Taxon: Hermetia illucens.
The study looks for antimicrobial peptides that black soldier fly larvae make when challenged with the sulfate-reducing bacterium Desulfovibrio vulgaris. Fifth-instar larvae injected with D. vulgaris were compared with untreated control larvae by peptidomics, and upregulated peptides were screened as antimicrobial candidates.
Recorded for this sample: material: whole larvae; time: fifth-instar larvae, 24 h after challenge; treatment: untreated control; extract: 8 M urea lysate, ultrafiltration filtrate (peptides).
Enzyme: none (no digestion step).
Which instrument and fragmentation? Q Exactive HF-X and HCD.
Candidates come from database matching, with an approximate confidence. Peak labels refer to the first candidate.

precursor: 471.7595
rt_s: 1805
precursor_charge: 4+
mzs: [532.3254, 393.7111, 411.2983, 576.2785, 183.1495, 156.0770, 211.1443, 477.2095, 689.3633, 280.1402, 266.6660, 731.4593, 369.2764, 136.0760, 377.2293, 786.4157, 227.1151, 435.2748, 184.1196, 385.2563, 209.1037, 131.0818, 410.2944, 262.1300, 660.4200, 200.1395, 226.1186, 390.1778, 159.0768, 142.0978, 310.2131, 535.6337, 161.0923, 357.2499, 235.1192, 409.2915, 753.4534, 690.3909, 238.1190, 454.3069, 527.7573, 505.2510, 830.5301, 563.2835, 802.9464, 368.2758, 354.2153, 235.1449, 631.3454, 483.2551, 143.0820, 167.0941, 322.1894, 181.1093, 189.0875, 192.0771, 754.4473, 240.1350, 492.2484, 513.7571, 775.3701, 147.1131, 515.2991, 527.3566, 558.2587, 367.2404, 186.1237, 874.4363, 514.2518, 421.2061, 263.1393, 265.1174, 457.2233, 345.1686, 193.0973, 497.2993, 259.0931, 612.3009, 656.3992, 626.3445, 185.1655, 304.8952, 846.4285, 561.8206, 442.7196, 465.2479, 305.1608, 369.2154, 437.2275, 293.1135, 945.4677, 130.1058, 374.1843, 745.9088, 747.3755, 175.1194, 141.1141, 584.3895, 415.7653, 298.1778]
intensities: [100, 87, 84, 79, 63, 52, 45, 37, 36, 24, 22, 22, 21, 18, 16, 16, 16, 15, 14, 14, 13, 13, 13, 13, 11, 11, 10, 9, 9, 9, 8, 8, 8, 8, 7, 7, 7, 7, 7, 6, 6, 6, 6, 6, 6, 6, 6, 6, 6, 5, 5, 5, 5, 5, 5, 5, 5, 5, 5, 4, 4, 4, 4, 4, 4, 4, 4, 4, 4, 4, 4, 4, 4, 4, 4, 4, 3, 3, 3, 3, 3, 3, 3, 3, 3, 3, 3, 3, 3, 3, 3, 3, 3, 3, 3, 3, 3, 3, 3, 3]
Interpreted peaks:
322.1894: y2 +RF
435.2748: y3 +L
532.3254: y4 +P
266.6660: y4(2+)
660.4200: y5 +K
731.4593: y6 +A
830.5301: y7 +V
415.7653: y7(2+)
497.2993: y8(2+) +Y
561.8206: y9(2+) +E
626.3445: y10(2+) +E
690.3909: y11(2+) +K
802.9464: y13(2+) +PQ
535.6337: y13(3+)
143.0820: b2 +AA
280.1402: b3 +H
505.2510: b5 +PQ
527.7573: b9(2+)
305.1608: y2-NH3
515.2991: y4-NH3
745.9088: y12-NH3(2+)
262.1300: b3-H2O
354.2153: internal-PQK
483.2551: internal-PQKE
612.3009: internal-PQKEE
775.3701: internal-PQKEEY
136.0760: immonium Y
Top candidate: AAHPQKEEYVAKPLRF
Assignment confidence: confident, 99%
Modified residues: none; Calculated mass: 1883.0054 Da; Share of listed intensity explained: 26%; Protein: Pupal cuticle protein Edg-78E (HERILL_LOCUS13156, A0A7R8V1D0); Location: 116-131; Species: Hermetia illucens; Residues whose order the peaks leave open: P4-Q5, R15-F16